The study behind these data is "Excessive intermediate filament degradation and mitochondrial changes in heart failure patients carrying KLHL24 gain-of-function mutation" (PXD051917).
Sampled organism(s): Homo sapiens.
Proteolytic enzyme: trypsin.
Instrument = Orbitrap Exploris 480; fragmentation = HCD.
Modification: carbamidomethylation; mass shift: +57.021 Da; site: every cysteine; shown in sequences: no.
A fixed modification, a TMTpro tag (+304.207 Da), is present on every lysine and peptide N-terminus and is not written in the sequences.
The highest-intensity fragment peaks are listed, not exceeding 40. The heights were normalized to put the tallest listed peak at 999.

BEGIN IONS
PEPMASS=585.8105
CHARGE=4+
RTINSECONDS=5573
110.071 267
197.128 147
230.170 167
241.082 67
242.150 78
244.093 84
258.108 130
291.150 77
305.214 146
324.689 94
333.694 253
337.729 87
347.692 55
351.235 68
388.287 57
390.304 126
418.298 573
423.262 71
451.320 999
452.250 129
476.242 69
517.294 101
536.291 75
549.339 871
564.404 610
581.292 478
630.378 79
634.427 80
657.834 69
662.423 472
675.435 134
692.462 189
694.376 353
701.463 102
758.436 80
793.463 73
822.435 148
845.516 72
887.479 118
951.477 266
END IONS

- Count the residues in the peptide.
  The peptide has 15 residues.

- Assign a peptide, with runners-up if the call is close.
  IMIMTDQDQDGSHIK
Reliability: firm, 99%

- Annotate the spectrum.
  imm(H) = 110.071 | int(DQ) = 244.093 | tag ion = 305.214 | y3^2+ = 351.235 | a1 = 390.304 | b1 = 418.298 | y5^2+ = 423.262 | y1 = 451.320 | y7-NH3^2+ = 536.291 | b2 = 549.339 | y2 = 564.404 | a3 = 634.427 | y9-NH3^2+ = 657.834 | b3 = 662.423 | y3 = 701.463 | b4 = 793.463 | y5 = 845.516
Probable co-eluting peptide: M[Oxidation]ELQEIQLK, charge 3, m/z 586.01; its peaks: b2 = 581.292 | y3 = 692.462 | b3 = 694.376 | b4 = 822.435 | b5 = 951.477